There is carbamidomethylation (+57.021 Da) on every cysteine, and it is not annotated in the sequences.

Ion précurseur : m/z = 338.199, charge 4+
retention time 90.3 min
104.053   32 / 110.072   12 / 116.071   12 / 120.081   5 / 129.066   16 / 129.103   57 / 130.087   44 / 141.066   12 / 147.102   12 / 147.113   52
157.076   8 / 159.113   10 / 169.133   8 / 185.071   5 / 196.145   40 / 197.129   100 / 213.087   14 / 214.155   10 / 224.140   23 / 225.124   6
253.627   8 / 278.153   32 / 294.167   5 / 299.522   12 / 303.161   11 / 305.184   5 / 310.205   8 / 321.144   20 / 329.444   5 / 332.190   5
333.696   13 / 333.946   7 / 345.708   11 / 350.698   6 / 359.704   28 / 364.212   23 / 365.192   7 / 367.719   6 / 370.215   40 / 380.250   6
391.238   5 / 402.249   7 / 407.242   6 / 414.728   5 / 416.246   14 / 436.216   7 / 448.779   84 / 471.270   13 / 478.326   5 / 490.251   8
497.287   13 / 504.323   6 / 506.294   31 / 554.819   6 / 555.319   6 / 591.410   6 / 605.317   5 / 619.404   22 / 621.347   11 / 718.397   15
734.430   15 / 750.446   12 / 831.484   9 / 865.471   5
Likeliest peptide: QLPN[+0.9840]HRVLIMK (prob. 99%)
Explained intensity: 53%
Bond coverage: 8 of 10
Protein match: Putative protein-lysine deacylase ABHD14B (ABHD14B, Q96IU4)
Position in protein: 174-184
Measured neutral mass: 1348.767 Da
Peak assignments: 448.779 (y7 2+); 129.103 (y1-H2O); 147.113 (y1); 130.087 (y1-NH3); 370.215 (y9 3+); 278.153 (y2); 104.053 (immonium M); 506.294 (y8 2+); 224.140 (b2-H2O); 718.397 (int. PN[+0.9840]HRVL); 213.087 (int. PN[+0.9840]); 471.270 (b8-H2O 2+); 333.696 (parent-H2O 4+); 299.522 (y7 3+); 110.072 (immonium H); 214.155 (a2); 365.192 (b6-H2O 2+); 436.216 (b4-H2O); 333.946 (parent-NH3 4+); 555.319 (y9 2+ 13C); 380.250 (y6 2+); 225.124 (b2-NH3); 554.819 (y9 2+); 504.323 (y4); 294.167 (int. HR); 391.238 (y3); 414.728 (b7-H2O 2+); 605.317 (int. PN[+0.9840]HRV)

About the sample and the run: Origin (species): Homo sapiens. Recorded for this sample: method: Q Exactive, LC-MS/MS. Digestion: trypsin. Fragmentation = HCD.